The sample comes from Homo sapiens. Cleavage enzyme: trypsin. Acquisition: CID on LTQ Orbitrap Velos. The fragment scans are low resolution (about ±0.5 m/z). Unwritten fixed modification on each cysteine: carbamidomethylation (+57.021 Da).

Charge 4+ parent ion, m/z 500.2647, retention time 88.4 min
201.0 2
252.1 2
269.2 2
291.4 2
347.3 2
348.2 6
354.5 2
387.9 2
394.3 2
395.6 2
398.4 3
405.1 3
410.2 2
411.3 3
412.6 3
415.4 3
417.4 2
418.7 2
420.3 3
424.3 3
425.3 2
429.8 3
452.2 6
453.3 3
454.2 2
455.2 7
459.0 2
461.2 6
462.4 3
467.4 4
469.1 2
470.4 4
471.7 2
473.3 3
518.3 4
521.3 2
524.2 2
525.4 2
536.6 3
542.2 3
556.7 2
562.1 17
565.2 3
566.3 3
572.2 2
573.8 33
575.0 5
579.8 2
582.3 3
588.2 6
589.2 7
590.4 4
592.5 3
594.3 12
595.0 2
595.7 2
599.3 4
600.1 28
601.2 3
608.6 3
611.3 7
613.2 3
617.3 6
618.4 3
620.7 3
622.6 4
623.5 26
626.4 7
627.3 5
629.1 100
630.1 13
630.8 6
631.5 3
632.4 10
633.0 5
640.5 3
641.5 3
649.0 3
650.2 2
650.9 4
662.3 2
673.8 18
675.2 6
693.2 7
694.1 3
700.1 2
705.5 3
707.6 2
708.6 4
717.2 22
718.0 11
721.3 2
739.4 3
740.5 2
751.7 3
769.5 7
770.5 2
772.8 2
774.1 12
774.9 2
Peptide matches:
#1 LSNHISSLFR[Label:13C(6)15N(4)]EDQIYR[Label:13C(6)15N(4)]: 99%
Chemical formula: C75[13C]12H136N18[15N]8O27
Intensity explained: 45%
Cleavages seen: 10 of 15
Source protein: Glucose-6-phosphate 1-dehydrogenase (G6PD, P11413)
Protein positions: 183-198
Observed mass: 1997.030 Da
Order not fixed by the main ion series: F9-Q13, Y15-R16
Ions assigned: 348.2 y2, 461.2 y3, 573.8 y8++, 673.8 y10++, 717.2 y11++, 774.1 y12++, 562.1 y13+++, 600.1 y14+++, 629.1 y15+++, 201.0 b2, 452.2 b4, 739.4 b7, 594.3 y14-H2O+++ or y14-NH3+++